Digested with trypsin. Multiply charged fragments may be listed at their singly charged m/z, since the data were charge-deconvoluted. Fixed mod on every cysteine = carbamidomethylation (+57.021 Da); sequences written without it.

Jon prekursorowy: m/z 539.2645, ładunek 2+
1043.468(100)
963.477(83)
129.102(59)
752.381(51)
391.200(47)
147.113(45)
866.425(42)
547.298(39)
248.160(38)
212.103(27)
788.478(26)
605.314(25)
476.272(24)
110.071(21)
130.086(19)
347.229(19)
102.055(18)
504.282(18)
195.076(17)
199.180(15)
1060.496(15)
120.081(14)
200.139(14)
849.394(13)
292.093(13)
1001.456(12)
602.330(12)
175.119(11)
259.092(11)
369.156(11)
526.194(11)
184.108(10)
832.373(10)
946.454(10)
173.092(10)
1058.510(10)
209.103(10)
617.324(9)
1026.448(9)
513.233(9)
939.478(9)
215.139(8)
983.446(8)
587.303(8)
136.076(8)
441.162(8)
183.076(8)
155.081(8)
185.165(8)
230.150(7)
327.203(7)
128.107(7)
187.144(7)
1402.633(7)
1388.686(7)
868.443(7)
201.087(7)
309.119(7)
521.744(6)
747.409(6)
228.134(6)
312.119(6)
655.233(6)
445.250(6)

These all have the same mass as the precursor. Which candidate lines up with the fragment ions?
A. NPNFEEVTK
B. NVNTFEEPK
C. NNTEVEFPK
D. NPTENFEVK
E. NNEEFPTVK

Chosen: A (NPNFEEVTK).

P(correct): 0.99
Ions assigned: {"y8": 963.477, "y1-H2O": 129.102, "y6": 752.381, "y1": 147.113, "y7": 866.425, "y2": 248.160, "b2": 212.103, "y5": 605.314, "y4": 476.272, "y1-NH3": 130.086, "y3": 347.229, "immonium E": 102.055, "b2-NH3": 195.076, "immonium F": 120.081, "y7-NH3": 849.394, "EE internal": 259.092, "a2": 184.108, "y8-NH3": 946.454, "y5-H2O": 587.303, "y2-H2O": 230.150, "b3-NH3": 309.119}